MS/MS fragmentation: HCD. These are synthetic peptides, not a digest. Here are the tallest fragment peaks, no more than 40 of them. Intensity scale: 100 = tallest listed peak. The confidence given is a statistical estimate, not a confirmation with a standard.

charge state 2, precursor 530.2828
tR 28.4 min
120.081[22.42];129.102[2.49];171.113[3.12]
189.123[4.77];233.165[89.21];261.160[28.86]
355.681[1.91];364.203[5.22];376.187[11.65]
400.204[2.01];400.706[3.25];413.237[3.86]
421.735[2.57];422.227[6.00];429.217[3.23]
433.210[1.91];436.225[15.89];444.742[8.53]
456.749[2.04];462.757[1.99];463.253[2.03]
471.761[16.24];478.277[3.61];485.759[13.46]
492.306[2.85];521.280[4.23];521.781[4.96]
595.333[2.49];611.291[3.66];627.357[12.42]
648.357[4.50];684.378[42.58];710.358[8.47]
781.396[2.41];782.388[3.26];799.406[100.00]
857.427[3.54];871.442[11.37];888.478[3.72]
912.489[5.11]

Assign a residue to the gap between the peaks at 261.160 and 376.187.
The observed gap, 115.027, agrees with the residue mass of aspartate (D), 115.027.

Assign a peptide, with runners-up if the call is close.
1) FIDGPNRAVA - 99%

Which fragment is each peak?
189.123 = y2+ | 627.357 = y6+ | 684.378 = y7+ | 799.406 = y8+ | 400.204 = y8++ | 912.489 = y9+ | 456.749 = y9++ | 261.160 = b2+ | 376.187 = b3+ | 433.210 = b4+ | 400.706 = b7++ | 871.442 = b8+ | 436.225 = b8++ | 485.759 = b9++ | 171.113 = y2-H2O+ | 781.396 = y8-H2O+ | 782.388 = b7-H2O+ | 233.165 = a2+ | 521.280 = parent-H2O++ | 120.081 = imm. F | 521.781 = parent-H2O++ 13C

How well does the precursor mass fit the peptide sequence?
The error is +0.1 ppm, given a calculated m/z of 530.2827.